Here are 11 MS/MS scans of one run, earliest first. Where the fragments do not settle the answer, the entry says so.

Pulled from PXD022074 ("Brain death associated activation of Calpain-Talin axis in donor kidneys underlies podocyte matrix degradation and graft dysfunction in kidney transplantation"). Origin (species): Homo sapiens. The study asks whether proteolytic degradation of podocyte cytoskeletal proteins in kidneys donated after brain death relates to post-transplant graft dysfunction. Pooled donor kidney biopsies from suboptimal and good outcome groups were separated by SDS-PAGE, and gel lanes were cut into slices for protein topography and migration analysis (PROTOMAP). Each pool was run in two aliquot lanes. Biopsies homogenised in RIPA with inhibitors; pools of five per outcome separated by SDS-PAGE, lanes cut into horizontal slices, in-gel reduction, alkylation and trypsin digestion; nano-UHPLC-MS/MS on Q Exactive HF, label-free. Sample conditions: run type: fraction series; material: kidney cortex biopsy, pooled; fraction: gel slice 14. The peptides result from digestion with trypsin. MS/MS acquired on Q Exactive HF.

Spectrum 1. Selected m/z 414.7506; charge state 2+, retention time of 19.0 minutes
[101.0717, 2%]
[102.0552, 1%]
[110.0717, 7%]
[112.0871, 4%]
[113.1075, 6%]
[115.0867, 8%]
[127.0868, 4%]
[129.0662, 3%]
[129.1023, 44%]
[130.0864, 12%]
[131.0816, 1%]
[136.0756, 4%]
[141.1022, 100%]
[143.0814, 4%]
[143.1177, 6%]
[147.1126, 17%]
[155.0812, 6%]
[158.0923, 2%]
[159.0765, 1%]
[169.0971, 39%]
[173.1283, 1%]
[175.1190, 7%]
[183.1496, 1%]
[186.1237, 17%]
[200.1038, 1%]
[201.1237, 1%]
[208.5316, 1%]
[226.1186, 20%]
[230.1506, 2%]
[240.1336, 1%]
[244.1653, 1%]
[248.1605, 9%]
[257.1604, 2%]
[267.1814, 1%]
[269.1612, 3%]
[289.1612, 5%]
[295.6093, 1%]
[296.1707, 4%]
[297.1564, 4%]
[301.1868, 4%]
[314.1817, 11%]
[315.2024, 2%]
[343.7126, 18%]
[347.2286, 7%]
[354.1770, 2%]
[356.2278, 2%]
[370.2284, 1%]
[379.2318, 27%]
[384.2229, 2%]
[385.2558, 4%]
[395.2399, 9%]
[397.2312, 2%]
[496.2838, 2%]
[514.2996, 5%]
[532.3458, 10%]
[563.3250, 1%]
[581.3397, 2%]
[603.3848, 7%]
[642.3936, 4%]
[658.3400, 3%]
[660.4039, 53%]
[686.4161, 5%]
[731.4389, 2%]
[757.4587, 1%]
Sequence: none found

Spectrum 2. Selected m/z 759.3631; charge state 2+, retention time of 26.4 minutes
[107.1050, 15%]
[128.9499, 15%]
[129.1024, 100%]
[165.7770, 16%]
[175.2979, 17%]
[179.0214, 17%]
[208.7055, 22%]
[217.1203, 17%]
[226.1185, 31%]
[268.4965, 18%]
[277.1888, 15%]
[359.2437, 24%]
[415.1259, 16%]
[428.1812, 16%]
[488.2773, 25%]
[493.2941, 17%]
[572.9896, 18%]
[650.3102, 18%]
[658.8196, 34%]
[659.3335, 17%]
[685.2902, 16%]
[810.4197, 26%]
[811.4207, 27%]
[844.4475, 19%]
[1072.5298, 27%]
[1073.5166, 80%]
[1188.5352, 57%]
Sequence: SNKDGGN(+0.98)QEVEIAR
Est. probability: 0.85
Close rivals: none in contention
Modifications: deamidation on N7
Theoretical neutral mass: 1516.7118 Da
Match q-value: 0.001
Protein match: cAMP-dependent protein kinase type II-alpha regulatory subunit (PRKAR2A, P13861)
Residues the ladder does not order: S1-N2, G5-N7, Q8-V10, I12-R14
Fragment matches: y10 = 1073.52, y11 = 1188.54, y12^2+ = 658.82, y4 = 488.28, y3 = 359.24, y7 = 844.45, y12-17^2+ = 650.31, b4-17 = 428.18

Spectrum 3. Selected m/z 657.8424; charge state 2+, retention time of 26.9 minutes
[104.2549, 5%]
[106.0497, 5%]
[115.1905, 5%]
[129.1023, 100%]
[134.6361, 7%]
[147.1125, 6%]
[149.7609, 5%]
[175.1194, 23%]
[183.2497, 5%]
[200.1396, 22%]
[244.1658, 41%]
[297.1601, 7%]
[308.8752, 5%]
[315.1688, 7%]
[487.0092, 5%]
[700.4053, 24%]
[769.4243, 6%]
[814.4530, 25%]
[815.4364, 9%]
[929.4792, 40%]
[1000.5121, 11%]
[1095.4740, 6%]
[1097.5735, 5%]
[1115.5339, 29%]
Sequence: AKDANN(+0.98)GNLQLR
Est. probability: 0.70
Close rivals: AKDAN(+0.98)NGNLQLR [0.30]
The site of the modification is ambiguous.
Protein match: Lupus La protein (SSB, P05455)
Fragment matches, taking the likeliest candidate: y8 = 929.48, y10 = 1115.53, y6 = 700.41, y1 = 175.12, b2 = 200.14, y9 = 1000.51, y7 = 815.44, b3 = 315.17, b3-18 = 297.16

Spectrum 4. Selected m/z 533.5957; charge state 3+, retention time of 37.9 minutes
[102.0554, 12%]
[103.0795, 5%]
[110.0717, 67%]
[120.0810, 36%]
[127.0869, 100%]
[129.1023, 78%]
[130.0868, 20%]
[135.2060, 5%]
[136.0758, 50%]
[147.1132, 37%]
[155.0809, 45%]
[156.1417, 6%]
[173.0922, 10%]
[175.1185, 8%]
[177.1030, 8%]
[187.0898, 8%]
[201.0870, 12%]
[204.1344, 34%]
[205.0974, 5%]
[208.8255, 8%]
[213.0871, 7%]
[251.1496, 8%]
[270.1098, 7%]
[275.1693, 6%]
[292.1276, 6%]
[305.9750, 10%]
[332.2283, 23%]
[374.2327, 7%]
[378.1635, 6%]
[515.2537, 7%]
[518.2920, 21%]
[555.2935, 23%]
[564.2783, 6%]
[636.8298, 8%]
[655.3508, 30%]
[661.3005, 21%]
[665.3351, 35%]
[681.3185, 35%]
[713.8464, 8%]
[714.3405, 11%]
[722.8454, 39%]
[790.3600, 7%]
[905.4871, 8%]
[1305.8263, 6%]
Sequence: GPN(+0.98)GYGFHLHGEKGK
Est. probability: 0.90
Close rivals: none in contention
Modifications: deamidation on N3
Theoretical neutral mass: 1597.7637 Da
Protein match: Na(+)/H(+) exchange regulatory cofactor NHE-RF1 (NHERF1, O14745)
Residues the ladder does not order: G1-P2, G6-F7, H8-L9, G11-E12
Fragment matches: a2 = 127.09, y1-18 = 129.10, immonium H = 110.07, immonium Y = 136.08, b2 = 155.08, y13^2+ = 722.85, y1 = 147.11, immonium F = 120.08, y12^2+ = 665.34, y2 = 204.13, y6 = 655.35, y3 = 332.23, y10^2+ = 555.29, y5 = 518.29, y1-17 = 130.09, immonium E = 102.06, y13-17^2+ = 714.34, y13-18^2+ = 713.85, y8 = 905.49, y11^2+ = 636.83, GF-28 internal = 177.10, HL internal = 251.15, PN(+0.98) internal = 213.09, b3 = 270.11, GF internal = 205.10

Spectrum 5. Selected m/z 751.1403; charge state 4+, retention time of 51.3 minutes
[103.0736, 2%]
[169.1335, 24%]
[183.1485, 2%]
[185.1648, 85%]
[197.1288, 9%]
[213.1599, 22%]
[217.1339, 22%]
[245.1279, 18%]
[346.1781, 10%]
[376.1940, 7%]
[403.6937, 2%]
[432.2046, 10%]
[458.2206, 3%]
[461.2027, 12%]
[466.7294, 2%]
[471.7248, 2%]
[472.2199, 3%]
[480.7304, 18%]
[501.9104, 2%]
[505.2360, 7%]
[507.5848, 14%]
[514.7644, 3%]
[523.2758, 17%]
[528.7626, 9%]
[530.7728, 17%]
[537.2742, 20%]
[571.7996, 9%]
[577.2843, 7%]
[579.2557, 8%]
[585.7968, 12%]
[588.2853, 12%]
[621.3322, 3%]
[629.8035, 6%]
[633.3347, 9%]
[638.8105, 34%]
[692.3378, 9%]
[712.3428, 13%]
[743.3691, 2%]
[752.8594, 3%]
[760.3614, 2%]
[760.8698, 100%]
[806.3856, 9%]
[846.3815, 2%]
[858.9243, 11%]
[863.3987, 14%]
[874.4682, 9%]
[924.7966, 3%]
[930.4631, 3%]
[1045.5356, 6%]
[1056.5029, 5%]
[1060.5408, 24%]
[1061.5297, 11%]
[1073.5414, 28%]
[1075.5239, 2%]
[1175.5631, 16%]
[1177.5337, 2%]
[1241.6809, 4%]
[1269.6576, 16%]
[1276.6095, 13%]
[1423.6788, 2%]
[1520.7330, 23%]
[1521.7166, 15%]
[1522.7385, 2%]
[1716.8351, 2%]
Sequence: VIPSQEHLNGPLPVPFTN(+0.98)GEIQKENSR
Est. probability: 0.90
Close rivals: none in contention
Modifications: deamidation on N18
Theoretical neutral mass: 3000.5305 Da
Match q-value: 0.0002
Protein match: Na(+)/H(+) exchange regulatory cofactor NHE-RF1 (NHERF1, O14745)
Residues the ladder does not order: V1-I2, P3-L12, P13-V14, G19-E20, I21-Q22, N25-R27
Fragment matches: y13^2+ = 760.87, a2 = 185.16, y11^2+ = 638.81, y9 = 1060.54, PV-28 internal = 169.13, y13 = 1520.73, b2 = 213.16, PF-28 internal = 217.13, PF internal = 245.13, y9^2+ = 530.77, y10 = 1175.56, y13^3+ = 507.58, y11 = 1276.61, y12^2+ = 712.34, y10^2+ = 588.29, PFTN(+0.98) internal = 461.20, y15^2+ = 858.92, PFT internal = 346.18, y7 = 874.47, y5 = 633.33, PSQEHL internal = 692.34, PV internal = 197.13, PSQEH internal = 579.26, y4 = 505.24, y3 = 376.19, y11-18^2+ = 629.80, y25^3+ = 930.46, y12 = 1423.68

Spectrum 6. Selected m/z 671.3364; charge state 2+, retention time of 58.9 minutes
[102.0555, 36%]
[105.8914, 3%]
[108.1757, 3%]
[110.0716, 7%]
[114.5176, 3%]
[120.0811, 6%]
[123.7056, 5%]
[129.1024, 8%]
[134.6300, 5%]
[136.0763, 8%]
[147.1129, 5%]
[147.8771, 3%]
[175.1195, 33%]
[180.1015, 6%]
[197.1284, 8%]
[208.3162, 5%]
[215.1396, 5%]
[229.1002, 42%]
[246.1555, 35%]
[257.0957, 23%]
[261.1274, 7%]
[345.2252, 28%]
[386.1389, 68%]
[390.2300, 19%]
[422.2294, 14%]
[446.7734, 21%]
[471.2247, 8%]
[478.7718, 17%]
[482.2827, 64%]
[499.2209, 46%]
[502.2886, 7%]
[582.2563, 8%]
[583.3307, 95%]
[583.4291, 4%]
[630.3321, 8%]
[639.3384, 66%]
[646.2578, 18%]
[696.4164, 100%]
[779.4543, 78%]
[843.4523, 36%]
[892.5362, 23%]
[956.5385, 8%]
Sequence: C(+39.99)LELM(+15.99)LTHVAR
Est. probability: 0.75
Close rivals: none in contention
Fragment matches: y6 = 696.42, y5 = 583.33, y7-64 = 779.45, b3 = 386.14, parent-64^2+ = 639.34, y4 = 482.28, b4 = 499.22, a2 = 229.10, y7 = 843.45, immonium E = 102.06, y2 = 246.16, y1 = 175.12, y3 = 345.23, y8-64 = 892.54, b2 = 257.10, y8-64^2+ = 446.77, y7-64^2+ = 390.23, b5 = 646.26, y8^2+ = 478.77, y7^2+ = 422.23, y8 = 956.54, a4 = 471.22, LT-18 internal = 197.13, b5-64 = 582.26, LM(+15.99) internal = 261.13, immonium H = 110.07, LT internal = 215.14

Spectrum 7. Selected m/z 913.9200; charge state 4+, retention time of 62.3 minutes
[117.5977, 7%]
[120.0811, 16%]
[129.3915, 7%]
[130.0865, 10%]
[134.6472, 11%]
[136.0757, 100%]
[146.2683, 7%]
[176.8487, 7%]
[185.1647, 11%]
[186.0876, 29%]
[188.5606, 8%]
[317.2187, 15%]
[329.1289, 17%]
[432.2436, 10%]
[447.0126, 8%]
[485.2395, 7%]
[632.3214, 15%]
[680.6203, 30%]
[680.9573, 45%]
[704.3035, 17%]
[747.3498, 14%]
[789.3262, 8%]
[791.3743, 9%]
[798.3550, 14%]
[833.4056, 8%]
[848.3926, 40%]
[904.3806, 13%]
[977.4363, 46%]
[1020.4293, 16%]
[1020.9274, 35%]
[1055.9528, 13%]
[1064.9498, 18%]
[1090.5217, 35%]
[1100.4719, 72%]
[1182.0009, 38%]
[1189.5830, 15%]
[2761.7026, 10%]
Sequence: FPTSLGGHGADAMHTDPDYSAAYVVIETDAEDGIK as its M+2 isotope
Est. probability: 0.90
Close rivals: none in contention
Modifications: none
Theoretical neutral mass: 3649.6519 Da
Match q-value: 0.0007
Protein match: Mitochondrial enolase superfamily member 1 (ENOSF1, Q7L5Y1)
Residues the ladder does not order: F1-D16, P17-D18, Y19-A21, A30-E31, G33-K35
Fragment matches: immonium Y = 136.08, b22^2+ = 1100.47, y9 = 977.44, y8 = 848.39, b23^2+ = 1182.00, y10 = 1090.52, b20-18^2+ M+1 = 1020.93, b21^2+ = 1064.95, immonium F = 120.08, b20-18^2+ = 1020.43, y6 = 632.32, y11 = 1189.58, y3 = 317.22, b16^2+ = 798.36, y7 = 747.35, b18^2+ = 904.38, b21-18^2+ = 1055.95, y4 = 432.24, y1-17 = 130.09

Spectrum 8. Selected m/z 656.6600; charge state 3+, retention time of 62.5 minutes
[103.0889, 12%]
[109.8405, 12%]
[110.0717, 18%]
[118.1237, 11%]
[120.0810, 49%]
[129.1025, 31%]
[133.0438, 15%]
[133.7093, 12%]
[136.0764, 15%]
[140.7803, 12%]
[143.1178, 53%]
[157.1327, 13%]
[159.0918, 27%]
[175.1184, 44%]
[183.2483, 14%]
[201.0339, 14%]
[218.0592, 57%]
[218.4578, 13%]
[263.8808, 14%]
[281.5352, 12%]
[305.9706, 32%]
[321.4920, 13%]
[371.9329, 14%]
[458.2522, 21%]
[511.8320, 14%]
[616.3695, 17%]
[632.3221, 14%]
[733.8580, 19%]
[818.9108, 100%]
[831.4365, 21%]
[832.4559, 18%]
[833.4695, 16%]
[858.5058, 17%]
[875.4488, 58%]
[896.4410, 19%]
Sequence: GC(+57.02)LGIGRLEDQYFPWR as its M+1 isotope
Est. probability: 0.90
Close rivals: none in contention
Modifications: carbamidomethylation on C2
Theoretical neutral mass: 1965.9520 Da
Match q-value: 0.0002
Protein match: RCC1-like G exchanging factor-like protein (RCC1L, Q96I51)
Residues the ladder does not order: G1-C2, G4-I5, G6-D10, Q11-F13, P14-W15
Fragment matches: y13^2+ = 818.91, y14^2+ = 875.45, b2 = 218.06, immonium F = 120.08, y1 = 175.12, immonium W = 159.09, y3 = 458.25, y11^2+ = 733.86, y6 = 896.44, immonium C(cam) = 133.04, immonium Y = 136.08

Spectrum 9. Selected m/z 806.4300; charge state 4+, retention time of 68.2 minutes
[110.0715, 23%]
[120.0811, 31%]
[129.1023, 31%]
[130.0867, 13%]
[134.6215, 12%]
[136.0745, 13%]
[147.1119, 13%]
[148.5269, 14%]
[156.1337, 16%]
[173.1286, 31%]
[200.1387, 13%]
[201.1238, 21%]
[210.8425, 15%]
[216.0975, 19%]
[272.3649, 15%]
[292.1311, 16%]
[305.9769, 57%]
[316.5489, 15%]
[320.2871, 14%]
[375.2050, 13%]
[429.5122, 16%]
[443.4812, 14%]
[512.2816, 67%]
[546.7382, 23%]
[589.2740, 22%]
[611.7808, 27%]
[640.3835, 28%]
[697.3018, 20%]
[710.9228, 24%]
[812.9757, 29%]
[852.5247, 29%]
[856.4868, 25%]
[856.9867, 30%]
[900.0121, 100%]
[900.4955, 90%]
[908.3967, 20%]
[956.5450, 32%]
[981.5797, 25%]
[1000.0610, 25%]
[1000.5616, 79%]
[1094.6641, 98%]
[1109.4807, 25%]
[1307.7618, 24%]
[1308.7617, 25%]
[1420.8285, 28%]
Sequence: GASIAHC(+57.02)PNSNLSLSSGFLNVLEVLKHEVK as its M+2 isotope
Est. probability: 0.98
Close rivals: none in contention
Modifications: carbamidomethylation on C7
Theoretical neutral mass: 3219.6710 Da
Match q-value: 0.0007
Protein match: Guanine deaminase (GDA, Q9Y2T3)
Residues the ladder does not order: G1-S3, I4-C7, P8-N9, S10-N11, G17-F18, N20-V21, V24-L25, H27-V29
Fragment matches: y16^2+ = 900.01, y9 = 1094.66, y18^2+ M+1 = 1000.56, y4 = 512.28, y17^2+ = 956.55, immonium F = 120.08, SI-28 internal = 173.13, y1-18 = 129.10, y15^2+ M+1 = 856.99, y7 = 852.52, y14^2+ = 812.98, y12 = 1420.83, y5 = 640.38, b12^2+ = 611.78, y11 M+1 = 1308.76, y18^2+ = 1000.06, y8 = 981.58, b11 = 1109.48, y15^2+ = 856.49, y12^2+ = 710.92, y11 = 1307.76, b11-17^2+ = 546.74, immonium H = 110.07, SI internal = 201.12, b9 = 908.40, b7 = 697.30, b3 = 216.10, y1-17 = 130.09, y1 = 147.11

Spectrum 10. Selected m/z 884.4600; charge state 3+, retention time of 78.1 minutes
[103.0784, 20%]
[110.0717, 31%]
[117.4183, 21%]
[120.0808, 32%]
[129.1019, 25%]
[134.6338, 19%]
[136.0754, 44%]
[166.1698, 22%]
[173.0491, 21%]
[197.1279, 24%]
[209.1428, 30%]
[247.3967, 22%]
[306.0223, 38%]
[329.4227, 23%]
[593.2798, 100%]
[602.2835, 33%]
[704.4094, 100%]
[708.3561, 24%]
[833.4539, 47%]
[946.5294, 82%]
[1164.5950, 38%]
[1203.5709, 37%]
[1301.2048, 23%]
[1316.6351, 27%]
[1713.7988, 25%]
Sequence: DRPLQDEYSVLVASMLEPAVVYR as its M+1 isotope
Est. probability: 0.90
Close rivals: none in contention
Modifications: none
Theoretical neutral mass: 2649.3472 Da
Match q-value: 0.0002
Protein match: KICSTOR complex protein kaptin (KPTN, Q9Y664)
Residues the ladder does not order: D1-V10, S14-M15, P18-R23
Fragment matches: b10-18^2+ = 593.28, y6 = 704.41, y8 = 946.53, y7 = 833.45, immonium Y = 136.08, y10 = 1164.60, b10 = 1203.57, b10^2+ = 602.28, b11 = 1316.64, b12^2+ = 708.36

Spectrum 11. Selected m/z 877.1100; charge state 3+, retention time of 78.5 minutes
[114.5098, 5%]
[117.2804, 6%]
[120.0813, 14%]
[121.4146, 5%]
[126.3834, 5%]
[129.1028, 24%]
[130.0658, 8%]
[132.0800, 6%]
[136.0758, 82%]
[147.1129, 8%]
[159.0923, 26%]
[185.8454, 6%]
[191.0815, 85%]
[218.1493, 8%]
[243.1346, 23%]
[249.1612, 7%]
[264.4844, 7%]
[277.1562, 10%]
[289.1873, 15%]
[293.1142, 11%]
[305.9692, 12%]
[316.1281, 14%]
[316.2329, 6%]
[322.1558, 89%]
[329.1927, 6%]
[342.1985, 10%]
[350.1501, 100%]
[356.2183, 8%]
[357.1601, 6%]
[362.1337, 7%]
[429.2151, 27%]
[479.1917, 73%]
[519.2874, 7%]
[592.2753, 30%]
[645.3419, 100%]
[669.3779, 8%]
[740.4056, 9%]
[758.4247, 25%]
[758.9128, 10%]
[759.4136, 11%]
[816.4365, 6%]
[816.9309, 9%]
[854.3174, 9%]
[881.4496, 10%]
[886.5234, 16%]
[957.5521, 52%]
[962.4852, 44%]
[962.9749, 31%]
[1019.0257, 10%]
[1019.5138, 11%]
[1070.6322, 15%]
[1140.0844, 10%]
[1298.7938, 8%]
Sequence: YWELIYEDSMDLIAKLPC(+57.02)VAAK as its M+1 isotope
Est. probability: 0.99
Close rivals: none in contention
Modifications: carbamidomethylation on C18
Theoretical neutral mass: 2627.3015 Da
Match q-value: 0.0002
Protein match: Citrate synthase, mitochondrial (CS, O75390)
Residues the ladder does not order: Y1-W2, Y6-E7, S9-L12, P17-V19
Fragment matches: b2 = 350.15, y6 = 645.34, a2 = 322.16, immonium Y = 136.08, b3 = 479.19, y9 = 957.55, y17^2+ = 962.49, b4 = 592.28, WEL internal = 429.22, immonium W = 159.09, y7 = 758.42, y1-18 = 129.10, EL internal = 243.13, y8 = 886.52, y10 = 1070.63, y3 = 289.19, WE internal = 316.13, YE internal = 293.11, y14^2+ M+1 = 759.41, IY internal = 277.16, y20^2+ = 1140.08, y18^2+ = 1019.03, y14^2+ = 758.91, y15^2+ M+1 = 816.93, y1 = 147.11, ELI internal = 356.22, y2 = 218.15, IY-28 internal = 249.16, PC(+57.02)V internal = 357.16, y15^2+ = 816.44